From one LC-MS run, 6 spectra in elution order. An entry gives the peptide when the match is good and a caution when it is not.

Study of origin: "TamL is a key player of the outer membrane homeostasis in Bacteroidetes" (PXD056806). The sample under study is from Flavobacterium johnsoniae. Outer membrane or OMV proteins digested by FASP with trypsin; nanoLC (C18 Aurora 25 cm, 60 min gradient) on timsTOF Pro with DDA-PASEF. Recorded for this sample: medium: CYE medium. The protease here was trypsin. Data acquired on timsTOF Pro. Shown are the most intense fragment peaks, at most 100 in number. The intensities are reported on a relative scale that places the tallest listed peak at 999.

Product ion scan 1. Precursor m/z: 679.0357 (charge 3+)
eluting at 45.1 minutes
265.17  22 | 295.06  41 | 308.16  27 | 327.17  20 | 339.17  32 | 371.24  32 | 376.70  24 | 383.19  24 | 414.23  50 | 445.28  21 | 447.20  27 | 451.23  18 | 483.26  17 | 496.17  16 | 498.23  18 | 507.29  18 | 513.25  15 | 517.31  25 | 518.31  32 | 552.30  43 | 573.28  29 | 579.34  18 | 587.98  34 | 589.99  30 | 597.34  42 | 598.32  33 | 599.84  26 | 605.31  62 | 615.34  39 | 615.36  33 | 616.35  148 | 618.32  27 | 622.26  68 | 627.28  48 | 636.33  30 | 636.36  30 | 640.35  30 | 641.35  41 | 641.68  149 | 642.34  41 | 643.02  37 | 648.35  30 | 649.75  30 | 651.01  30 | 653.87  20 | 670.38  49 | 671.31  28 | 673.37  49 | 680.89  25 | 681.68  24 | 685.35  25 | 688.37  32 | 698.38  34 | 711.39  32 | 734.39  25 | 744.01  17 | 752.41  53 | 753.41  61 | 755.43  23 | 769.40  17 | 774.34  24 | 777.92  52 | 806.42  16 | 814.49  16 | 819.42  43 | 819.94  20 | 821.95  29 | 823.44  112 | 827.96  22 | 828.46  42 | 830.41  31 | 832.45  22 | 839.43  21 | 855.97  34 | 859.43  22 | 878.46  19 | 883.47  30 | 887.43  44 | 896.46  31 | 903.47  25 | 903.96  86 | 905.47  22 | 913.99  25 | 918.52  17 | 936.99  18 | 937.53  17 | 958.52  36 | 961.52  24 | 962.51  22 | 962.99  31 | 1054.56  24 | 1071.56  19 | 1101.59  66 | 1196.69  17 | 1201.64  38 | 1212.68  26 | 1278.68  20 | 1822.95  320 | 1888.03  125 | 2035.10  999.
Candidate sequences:
- IVGE[-18.0106]TGGKDFIIAHPSANVK, probability 0.20
- IVGETGGKD[-18.0106]FIIAHPSANVK, probability 0.10
- IVGET[-18.0106]GGKDFIIAHPSANVK, probability 0.05
Interpreted peaks under the best match: y6 = 615.34, y7 +H = 752.41, y7++ = 376.70, y8 +A = 823.44, y11 +FII = 1196.69, y16++ = 827.96, y17++ +E[-18.0106] = 883.47, y18 +G = 1822.95, y19++ +V = 961.52, y19+++ = 641.35, b9 = 839.43, b12 +FII = 1212.68, y4-NH3 = 414.23, y6-H2O = 597.34, y6-NH3 = 598.32, y7-H2O = 734.39, y8-NH3 = 806.42, y9-H2O = 918.52, y13-H2O++ = 711.39, y16-NH3++ = 819.42, y18-NH3++ = 903.47, parent-NH3+++ = 673.37, parent = 2035.10, int FIIA = 445.28, y16++ isotope = 828.46

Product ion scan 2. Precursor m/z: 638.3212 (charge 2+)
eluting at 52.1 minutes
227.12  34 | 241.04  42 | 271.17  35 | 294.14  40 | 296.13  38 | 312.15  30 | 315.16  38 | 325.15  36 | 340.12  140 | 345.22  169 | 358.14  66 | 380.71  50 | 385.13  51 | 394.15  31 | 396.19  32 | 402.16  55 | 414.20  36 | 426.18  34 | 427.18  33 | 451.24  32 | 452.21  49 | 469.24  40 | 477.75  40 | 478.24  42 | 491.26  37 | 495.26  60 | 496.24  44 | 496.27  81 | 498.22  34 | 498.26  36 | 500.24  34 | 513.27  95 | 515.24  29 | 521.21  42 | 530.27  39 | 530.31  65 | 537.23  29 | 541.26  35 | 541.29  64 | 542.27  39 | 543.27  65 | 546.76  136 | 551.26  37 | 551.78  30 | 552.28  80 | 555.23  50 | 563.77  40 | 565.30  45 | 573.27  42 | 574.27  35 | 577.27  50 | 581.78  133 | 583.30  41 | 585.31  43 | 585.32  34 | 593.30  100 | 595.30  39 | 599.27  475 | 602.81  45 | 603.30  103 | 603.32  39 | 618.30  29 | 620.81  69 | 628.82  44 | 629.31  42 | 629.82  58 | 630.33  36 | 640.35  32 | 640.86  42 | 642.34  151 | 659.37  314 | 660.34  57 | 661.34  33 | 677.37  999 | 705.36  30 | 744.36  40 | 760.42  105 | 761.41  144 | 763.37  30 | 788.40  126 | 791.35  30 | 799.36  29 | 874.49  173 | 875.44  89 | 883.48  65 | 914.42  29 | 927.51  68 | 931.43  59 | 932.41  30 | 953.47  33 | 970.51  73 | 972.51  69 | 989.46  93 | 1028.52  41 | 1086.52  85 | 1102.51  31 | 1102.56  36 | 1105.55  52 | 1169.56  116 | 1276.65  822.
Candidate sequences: unassigned

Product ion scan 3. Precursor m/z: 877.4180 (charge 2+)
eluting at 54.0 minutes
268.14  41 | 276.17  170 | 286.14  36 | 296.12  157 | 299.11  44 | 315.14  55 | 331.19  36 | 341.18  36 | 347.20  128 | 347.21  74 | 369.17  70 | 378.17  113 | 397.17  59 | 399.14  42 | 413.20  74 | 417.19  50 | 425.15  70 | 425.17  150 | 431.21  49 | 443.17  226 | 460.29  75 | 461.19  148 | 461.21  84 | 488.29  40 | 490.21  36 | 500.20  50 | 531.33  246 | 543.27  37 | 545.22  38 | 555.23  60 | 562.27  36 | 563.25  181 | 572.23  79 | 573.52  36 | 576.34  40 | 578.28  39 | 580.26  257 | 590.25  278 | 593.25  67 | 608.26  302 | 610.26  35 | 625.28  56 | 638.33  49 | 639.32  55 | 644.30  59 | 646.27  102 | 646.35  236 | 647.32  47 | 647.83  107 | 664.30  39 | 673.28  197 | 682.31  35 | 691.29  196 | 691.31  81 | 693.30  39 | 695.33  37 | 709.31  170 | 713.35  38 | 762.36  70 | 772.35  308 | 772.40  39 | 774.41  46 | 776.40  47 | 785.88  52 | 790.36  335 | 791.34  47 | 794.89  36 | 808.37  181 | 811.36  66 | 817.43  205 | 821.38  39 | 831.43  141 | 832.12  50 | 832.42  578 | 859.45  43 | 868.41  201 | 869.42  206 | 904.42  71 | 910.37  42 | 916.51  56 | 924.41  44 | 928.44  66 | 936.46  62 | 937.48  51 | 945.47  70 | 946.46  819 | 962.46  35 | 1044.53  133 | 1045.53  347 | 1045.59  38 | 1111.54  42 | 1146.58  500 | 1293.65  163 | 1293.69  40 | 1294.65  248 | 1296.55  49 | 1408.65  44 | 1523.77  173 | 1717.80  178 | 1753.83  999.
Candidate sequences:
- ETTEFTVN[+0.9840]GQDALATR, probability 0.95
Interpreted peaks: y2 +TR = 276.17, y3 +A = 347.20, y4 +L = 460.29, y5 +A = 531.33, y6 +D = 646.35, y7 +Q = 774.41, y8 +G = 831.43, y9 +N[+0.9840] = 946.46, y10 +V = 1045.53, y11 +T = 1146.58, y12 +F = 1293.65, y12++ = 647.32, y14++ +TE = 762.36, b4 = 461.19, b5 +F = 608.26, b6 +T = 709.31, b7 +V = 808.37, y9-H2O = 928.44, y12-H2O++ = 638.33, b4-H2O = 443.17, b5-H2O = 590.25, b6-H2O = 691.29, b7-H2O = 790.36, a5 = 580.26, parent-H2O++ = 868.41, parent = 1753.83, int TEF = 378.17, y12 isotope = 1294.65

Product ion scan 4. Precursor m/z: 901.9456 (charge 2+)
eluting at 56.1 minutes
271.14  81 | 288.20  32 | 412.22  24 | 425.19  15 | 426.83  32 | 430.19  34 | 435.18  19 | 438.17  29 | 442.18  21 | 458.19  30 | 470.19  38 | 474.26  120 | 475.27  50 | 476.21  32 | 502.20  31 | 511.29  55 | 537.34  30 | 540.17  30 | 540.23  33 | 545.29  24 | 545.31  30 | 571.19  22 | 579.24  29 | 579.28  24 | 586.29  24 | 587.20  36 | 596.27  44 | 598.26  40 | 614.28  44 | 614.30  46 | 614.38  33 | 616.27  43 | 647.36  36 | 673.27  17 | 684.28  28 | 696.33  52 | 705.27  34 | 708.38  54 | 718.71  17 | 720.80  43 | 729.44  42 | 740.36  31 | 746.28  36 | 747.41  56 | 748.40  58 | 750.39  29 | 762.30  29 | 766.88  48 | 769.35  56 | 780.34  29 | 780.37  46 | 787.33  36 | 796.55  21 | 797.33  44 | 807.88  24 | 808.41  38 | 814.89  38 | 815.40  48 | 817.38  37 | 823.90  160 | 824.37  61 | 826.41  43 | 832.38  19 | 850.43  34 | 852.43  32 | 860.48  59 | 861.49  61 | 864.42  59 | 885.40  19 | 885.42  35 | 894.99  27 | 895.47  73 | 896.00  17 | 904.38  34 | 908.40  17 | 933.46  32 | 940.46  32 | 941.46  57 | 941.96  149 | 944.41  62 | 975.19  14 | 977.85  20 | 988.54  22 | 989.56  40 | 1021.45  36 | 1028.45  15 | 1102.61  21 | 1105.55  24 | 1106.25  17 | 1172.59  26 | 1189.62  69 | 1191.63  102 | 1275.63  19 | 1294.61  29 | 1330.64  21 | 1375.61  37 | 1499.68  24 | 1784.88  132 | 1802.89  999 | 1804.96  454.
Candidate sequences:
- GVNN[+0.9840]DISNQLTTAGELR, probability 0.90
Interpreted peaks: y2 +LR = 288.20, y4 +GE = 474.26, y5 +A = 545.31, y7 +TT = 747.41, y8 +L = 860.48, y9 +Q = 988.54, y11 +SN = 1189.62, y14++ +N[+0.9840]DI = 766.88, y15++ +N = 823.90, b3 +GVN = 271.14, b6 +N[+0.9840]DI = 614.28, y11-NH3 = 1172.59, y15-H2O++ = 814.89, y15-NH3++ = 815.40, y16-H2O++ = 864.42, b6-H2O = 596.27, b7-NH3 = 684.28, b8-H2O = 797.33, a6 = 586.29, parent = 1802.89, y8 isotope = 861.49

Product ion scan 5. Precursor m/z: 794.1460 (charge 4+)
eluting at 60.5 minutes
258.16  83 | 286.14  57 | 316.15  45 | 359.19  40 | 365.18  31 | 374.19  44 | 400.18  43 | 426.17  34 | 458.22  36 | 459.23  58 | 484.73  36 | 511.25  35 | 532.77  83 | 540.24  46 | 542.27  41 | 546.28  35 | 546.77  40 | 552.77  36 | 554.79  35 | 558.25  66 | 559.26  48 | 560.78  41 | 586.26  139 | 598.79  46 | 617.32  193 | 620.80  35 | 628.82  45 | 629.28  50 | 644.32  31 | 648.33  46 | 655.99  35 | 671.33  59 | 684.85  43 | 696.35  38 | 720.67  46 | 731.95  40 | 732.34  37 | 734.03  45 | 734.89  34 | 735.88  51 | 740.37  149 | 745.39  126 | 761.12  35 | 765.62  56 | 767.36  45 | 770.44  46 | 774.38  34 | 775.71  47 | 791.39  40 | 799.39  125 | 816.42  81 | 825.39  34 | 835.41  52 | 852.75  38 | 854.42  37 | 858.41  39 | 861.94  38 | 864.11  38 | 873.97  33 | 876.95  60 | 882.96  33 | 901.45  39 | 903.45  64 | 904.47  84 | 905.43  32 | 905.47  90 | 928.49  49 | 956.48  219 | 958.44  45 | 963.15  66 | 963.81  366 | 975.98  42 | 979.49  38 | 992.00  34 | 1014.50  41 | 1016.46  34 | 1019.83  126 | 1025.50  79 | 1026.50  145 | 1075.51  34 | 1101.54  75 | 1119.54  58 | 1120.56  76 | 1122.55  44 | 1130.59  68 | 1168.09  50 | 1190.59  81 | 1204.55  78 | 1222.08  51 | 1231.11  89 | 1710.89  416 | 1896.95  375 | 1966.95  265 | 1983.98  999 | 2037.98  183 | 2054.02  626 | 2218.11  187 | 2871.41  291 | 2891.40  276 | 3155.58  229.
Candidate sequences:
- VWDANKELYASN[+0.9840]ALQTTHNLSAQGNLGEK, probability 0.55
- VWDANKELYASNALQTTHNLSAQGNLGEK selected as M+1, probability 0.40
Interpreted peaks under the best match: y6 = 617.32, y7 +Q = 745.39, y8 +A = 816.42, y9 +S = 903.45, y11 +NL = 1130.59, y13++ +TH = 684.85, y15++ +QT = 799.39, y16 +L = 1710.89, y18 +N[+0.9840]A = 1896.95, y19 +S = 1983.98, y21 +YA = 2218.11, y25+++ = 901.45, y28+++ +WDA = 1025.50, b5 = 586.26, b8 +KEL = 956.48, b9 +Y = 1119.54, b10 +A = 1190.59, b13++ +SN[+0.9840]A = 732.34, y3-NH3 = 316.15, y17-NH3++ = 882.96, y19-NH3 = 1966.95, y20-NH3 = 2037.98, y23-NH3++ = 1222.08, y27-NH3 = 2871.41, b6-H2O = 696.35, b7-H2O = 825.39, b9-H2O = 1101.54, a2 = 258.16, a8 = 928.49, b9 isotope = 1120.56

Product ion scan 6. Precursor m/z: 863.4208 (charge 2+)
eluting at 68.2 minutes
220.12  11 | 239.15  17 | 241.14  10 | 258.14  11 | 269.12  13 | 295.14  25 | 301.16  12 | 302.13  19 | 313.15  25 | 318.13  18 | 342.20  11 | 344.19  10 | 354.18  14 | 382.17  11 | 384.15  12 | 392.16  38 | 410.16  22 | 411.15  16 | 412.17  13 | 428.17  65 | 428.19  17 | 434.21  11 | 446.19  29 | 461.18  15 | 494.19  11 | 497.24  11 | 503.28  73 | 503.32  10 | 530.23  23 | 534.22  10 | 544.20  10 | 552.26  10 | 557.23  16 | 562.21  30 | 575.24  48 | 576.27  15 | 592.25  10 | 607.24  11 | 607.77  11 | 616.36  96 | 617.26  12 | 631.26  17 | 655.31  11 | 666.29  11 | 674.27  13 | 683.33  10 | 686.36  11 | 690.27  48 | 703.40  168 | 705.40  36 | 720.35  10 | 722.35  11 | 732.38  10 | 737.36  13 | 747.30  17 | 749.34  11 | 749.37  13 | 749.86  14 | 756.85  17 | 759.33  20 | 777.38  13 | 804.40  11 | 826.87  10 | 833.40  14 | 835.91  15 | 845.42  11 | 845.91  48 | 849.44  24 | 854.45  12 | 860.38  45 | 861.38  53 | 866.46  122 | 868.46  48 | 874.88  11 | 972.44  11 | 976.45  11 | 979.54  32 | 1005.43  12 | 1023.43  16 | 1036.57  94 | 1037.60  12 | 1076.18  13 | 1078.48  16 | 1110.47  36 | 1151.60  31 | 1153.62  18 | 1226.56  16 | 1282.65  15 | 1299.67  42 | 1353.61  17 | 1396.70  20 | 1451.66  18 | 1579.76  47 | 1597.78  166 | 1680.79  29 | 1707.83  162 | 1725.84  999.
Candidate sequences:
- GAT[-18.0106]TDFDGLYSIEVQK, probability 0.45
- GATT[-18.0106]DFDGLYSIEVQK, probability 0.45
Interpreted peaks under the best match: y4 = 503.28, y5 +I = 616.36, y6 +S = 703.40, y7 +Y = 866.46, y8 +L = 979.54, y9 +G = 1036.57, y10 +D = 1151.60, y14 = 1597.78, b4 = 313.15, b5 +D = 428.17, b6 +F = 575.24, b7 +D = 690.27, b8 +G = 747.30, b9 +L = 860.38, b10 +Y = 1023.43, b11 +S = 1110.47, b14 +IEV = 1451.66, y2-NH3 = 258.14, y6-NH3 = 686.36, y7-NH3 = 849.44, y13-NH3++ = 749.37, y14-H2O = 1579.76, b4-H2O = 295.14, b6-H2O = 557.23, b10-H2O = 1005.43, parent = 1725.84, int IEV = 342.20